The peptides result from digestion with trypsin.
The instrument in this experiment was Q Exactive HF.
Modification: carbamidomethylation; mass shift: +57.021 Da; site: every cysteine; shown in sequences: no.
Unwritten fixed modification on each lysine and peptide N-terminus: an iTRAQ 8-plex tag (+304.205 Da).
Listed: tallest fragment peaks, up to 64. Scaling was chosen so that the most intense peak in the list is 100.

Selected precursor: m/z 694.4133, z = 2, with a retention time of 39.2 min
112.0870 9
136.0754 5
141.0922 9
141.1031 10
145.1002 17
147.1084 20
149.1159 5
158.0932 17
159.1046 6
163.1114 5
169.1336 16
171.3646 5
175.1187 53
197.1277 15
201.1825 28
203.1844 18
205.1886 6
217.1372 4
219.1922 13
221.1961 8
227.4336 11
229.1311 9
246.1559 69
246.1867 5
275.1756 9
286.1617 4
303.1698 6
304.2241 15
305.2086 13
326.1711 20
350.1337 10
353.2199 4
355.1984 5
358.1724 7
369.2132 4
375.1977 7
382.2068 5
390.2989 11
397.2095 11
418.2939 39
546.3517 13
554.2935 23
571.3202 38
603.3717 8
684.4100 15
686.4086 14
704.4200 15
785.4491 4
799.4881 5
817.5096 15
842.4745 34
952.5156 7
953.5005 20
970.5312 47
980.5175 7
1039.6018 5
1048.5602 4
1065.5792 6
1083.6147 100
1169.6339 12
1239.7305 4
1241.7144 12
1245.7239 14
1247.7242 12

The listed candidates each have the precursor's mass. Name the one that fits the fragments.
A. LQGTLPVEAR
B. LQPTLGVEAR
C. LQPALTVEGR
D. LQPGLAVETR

A, LQGTLPVEAR.

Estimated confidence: firm
Matched peaks: 112.0870 -> Imm-R-NH3; 158.0932 -> y1-NH3; 169.1336 -> internal PV-CO; 175.1187 -> y1; 197.1277 -> internal PV; 229.1311 -> y2-NH3; 246.1559 -> y2; 286.1617 -> y5(2+); 326.1711 -> internal PVE; 358.1724 -> y3-NH3; 369.2132 -> internal GTLP; 375.1977 -> y3; 390.2989 -> a1; 397.2095 -> internal PVEA; 418.2939 -> b1; 546.3517 -> b2; 554.2935 -> y5-NH3; 571.3202 -> y5; 603.3717 -> b3; 684.4100 -> y6; 686.4086 -> b4-H2O; 704.4200 -> b4; 785.4491 -> y7; 799.4881 -> b5-H2O; 817.5096 -> b5; 842.4745 -> y8; 952.5156 -> y9-H2O; 953.5005 -> y9-NH3; 970.5312 -> y9